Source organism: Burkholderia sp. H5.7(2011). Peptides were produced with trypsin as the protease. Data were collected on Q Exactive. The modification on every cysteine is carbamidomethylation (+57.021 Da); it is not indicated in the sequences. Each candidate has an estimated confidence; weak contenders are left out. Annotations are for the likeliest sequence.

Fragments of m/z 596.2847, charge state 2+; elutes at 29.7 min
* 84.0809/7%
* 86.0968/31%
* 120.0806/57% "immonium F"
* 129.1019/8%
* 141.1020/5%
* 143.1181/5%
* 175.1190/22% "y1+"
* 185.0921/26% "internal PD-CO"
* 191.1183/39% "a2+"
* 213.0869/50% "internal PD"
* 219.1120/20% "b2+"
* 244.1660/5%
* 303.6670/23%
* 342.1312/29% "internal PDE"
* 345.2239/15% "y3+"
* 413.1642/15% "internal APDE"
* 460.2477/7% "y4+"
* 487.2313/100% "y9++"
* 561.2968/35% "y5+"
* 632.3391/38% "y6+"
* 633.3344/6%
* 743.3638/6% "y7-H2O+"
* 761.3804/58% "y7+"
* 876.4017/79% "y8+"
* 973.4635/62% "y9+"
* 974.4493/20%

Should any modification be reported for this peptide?
None to report.

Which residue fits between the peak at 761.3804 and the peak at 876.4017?
The gap equals 115.0213 and corresponds to aspartate (D), which has a residue mass of 115.0269.

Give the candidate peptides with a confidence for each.
FAPDEATDVAR
Reliability: almost certain, 99%

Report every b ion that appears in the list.
b2.

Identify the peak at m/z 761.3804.
You are looking at y7+ at m/z 761.3804, which corresponds to the last 7 residues (EATDVAR), charge 1+.

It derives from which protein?
Thiaminase-2/PQQC domain-containing protein (WJ35_21695, A0A1B4LPC6, Burkholderia ubonensis), residues 30 to 40.